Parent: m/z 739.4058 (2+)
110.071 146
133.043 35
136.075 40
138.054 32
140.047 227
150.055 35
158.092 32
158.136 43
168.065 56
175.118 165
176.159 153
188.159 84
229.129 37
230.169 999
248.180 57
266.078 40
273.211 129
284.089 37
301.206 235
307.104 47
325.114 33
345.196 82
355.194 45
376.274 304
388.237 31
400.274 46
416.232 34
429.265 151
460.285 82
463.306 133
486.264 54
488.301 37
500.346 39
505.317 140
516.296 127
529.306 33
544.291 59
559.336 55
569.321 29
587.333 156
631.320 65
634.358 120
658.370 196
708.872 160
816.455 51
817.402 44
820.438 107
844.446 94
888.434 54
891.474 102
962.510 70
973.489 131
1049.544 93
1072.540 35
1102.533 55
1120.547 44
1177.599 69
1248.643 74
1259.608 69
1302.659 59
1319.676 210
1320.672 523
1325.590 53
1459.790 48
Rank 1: [TMT6plex]-AQSAAWEEK[TMT6plex] (99%)
Modifications: a TMT 6/10/11-plex tag on the N-terminus and a TMT 6/10/11-plex tag on K9
Elemental formula: C60[13C]8H106N14[15N]2O20
Backbone bonds with an ion: 8 of 8
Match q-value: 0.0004
Species: Nematostella vectensis
Measured neutral mass: 1476.797 Da
Residues whose order the peaks leave open: none
Peak identities: tag ion at 230.169; y1 at 376.274; b1 at 301.206; b5 at 658.370; b4 at 587.333; b2 at 429.265; y2 at 505.317; b7 at 973.489; a1 at 273.211; b3 at 516.296; y3 at 634.358; y4 at 820.438; y5 at 891.474; b6 at 844.446; y7 at 1049.544; y6 at 962.510; y8 at 1177.599; b8 at 1102.533; a4 at 559.336; a6 at 816.455; a3 at 488.301; b4-H2O at 569.321

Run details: The sample analysed here came from Nematostella vectensis. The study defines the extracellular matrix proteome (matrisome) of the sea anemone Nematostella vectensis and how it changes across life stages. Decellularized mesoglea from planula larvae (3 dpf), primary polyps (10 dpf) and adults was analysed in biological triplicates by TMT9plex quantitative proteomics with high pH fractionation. Sample conditions: material: decellularized mesoglea (extracellular matrix). Peptides were produced with trypsin as the protease. The mass spectrometer used for acquisition was Q Exactive.